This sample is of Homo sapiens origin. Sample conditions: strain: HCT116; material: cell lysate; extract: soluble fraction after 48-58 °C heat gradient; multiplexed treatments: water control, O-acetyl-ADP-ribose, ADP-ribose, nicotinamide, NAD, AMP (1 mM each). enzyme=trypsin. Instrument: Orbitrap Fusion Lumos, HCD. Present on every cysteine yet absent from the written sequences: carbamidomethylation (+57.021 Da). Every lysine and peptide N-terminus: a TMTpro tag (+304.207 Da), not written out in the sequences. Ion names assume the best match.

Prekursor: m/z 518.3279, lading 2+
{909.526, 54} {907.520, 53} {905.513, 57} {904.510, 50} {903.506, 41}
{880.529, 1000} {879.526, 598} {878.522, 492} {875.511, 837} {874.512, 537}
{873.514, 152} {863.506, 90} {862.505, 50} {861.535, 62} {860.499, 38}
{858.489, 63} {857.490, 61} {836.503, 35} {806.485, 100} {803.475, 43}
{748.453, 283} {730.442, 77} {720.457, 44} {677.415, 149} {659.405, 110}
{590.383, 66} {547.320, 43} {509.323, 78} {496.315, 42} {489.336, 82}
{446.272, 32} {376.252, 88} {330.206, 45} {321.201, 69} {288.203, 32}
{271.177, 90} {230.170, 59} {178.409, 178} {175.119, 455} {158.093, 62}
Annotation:
ion	m/z
y1-NH3	158.093
y1	175.119
y2-NH3	271.177
y2	288.203
b1	376.252
y4	446.272
b2	489.336
parent-H2O(2+)	509.323
y5	547.320
b3	590.383
b4-H2O	659.405
b4	677.415
a5	720.457
b5-H2O	730.442
b5	748.453
b6	861.535
Match: ALTSALR
Reliability: 0.99
Monoisotopic mass: 1034.6409 Da
Precursor mass error: +0.4 ppm
Matched intensity: 27%
Bonds covered: 6 of 6
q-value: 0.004
Organism: Homo sapiens
Cleavage: one end was not made by the enzyme